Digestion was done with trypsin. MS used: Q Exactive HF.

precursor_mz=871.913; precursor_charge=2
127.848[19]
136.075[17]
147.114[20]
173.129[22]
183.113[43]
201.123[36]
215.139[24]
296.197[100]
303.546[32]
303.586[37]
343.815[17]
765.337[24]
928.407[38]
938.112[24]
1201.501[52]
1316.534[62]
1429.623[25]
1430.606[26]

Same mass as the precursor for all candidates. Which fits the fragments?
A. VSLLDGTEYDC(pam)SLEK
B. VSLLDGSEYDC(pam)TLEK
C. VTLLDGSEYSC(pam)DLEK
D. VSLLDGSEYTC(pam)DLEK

Candidate C, VTLLDGSEYSC(pam)DLEK. Matched b and y ions by option: 3 for A, 1 for B, 7 for C and 1 for D.

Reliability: almost certain, 99%
Explained peaks:
y1	147.114
y6	765.337
y7	928.407
y10	1201.501
y11	1316.534
y12	1429.623
b2	201.123
b2-H2O	183.113
b3-H2O	296.197
a2	173.129
int. TL	215.139
Imm-Y	136.075